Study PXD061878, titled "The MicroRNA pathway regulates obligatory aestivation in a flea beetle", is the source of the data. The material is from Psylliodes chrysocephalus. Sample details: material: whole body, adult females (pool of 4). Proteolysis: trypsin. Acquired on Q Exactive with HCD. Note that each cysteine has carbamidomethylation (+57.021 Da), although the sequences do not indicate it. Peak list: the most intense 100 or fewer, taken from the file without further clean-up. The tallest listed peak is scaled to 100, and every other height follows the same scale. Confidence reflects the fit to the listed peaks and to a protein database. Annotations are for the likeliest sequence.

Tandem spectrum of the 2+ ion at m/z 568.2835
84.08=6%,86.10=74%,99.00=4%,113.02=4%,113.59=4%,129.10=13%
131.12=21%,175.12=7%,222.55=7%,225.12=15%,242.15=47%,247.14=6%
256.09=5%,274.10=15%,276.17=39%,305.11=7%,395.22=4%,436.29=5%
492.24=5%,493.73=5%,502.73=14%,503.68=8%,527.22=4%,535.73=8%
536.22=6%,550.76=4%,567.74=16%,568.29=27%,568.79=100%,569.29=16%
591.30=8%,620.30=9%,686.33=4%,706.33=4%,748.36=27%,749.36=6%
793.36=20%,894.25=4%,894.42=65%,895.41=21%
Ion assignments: 175.12 (y1) | 276.17 (y2) | 492.24 (y4) | 591.30 (y5) | 706.33 (y6) | 793.36 (y7) | 894.42 (y8) | 242.15 (b2) | 502.73 (y9-H2O^2) | 225.12 (b2-NH3) | 86.10 (immonium L/I)
Hits:
* IQTSDVTDTR: 0.99
Modifications: none; Elemental formula: C45H78N14O20; Error: +0.7 ppm; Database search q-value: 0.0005; From protein: RNA helicase (PSYICH_LOCUS1688, A0A9P0CEE1); Residues: 43-52; Precursor neutral mass: 1134.552 Da; Residues the ladder does not order: I1-Q2, T7-D8